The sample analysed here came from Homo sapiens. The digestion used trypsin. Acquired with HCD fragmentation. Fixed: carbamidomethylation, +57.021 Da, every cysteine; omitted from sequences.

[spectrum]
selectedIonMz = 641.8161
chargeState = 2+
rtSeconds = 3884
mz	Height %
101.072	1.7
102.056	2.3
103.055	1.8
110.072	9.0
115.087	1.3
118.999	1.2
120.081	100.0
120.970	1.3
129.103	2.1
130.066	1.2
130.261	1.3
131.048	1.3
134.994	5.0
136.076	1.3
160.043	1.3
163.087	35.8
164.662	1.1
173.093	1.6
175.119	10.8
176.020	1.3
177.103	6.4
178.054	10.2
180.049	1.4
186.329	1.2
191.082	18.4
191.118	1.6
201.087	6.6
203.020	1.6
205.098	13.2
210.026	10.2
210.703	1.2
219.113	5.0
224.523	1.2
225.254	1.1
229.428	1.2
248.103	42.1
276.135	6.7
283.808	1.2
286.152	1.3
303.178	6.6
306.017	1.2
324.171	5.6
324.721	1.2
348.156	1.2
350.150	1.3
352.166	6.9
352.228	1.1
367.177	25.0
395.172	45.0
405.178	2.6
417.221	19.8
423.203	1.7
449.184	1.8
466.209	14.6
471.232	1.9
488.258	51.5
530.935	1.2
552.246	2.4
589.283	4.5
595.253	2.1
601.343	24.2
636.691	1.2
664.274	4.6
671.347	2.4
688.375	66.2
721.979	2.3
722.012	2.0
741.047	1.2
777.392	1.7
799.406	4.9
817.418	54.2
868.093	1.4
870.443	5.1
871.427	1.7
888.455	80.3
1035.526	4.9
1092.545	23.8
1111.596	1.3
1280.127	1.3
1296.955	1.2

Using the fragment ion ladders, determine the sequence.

The precursor at m/z 641.8161 with charge 2+ has a neutral mass of 1281.618 Da.

y ladder as read from the C-terminus, with water plus a proton (19.018) as the base:
y1 175.119: +156.101 = R
y2 303.178: +128.059 = Q
y3 417.221: +114.043 = N
y4 488.258: +71.037 = A
y5 601.343: +113.085 = L/I
y6 688.375: +87.032 = S
y7 817.418: +129.043 = E
y8 888.455: +71.037 = A
y9 1035.526: +147.071 = F
y10 1092.545: +57.019 = G
From the last y ion to the intact peptide (MH+): 190.08 = F with the terminal +43.01

The b series goes from the N-terminus, and its starting value is a proton (1.007):
b1 191.082: +190.075 = F with the terminal +43.01
b2 248.103: +57.021 = G
b3 395.172: +147.069 = F
b4 466.209: +71.037 = A
b5 595.253: +129.044 = E

The spectrum matches [Carbamyl]-FGFAESIANQR, whose calculated mass is 1281.610 Da. Telling L from I takes more than these masses.

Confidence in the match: 99%
Peaks accounted for: 120.081 F immonium | 888.455 y8 | 688.375 y6 | 817.418 y7 | 488.258 y4 | 395.172 b3 | 248.103 b2 | 163.087 a1 | 367.177 a3 | 601.343 y5 | 1092.545 y10 | 417.221 y3 | 191.082 b1 | 466.209 b4 | 205.098 internal-GF | 175.119 y1 | 276.135 internal-GFA | 201.087 internal-AE | 303.178 y2 | 177.103 internal-GF-CO | 870.443 y8-H2O | 219.113 internal-FA | 1035.526 y9 | 799.406 y7-H2O | 664.274 b6-H2O | 405.178 internal-GFAE | 671.347 y6-NH3 | 102.056 E immonium | 595.253 b5 | 471.232 y4-NH3 | 101.072 Q immonium | 871.427 y8-NH3 | 173.093 internal-AE-CO | 191.118 internal-FA-CO | 286.152 y2-NH3 | 348.156 internal-FAE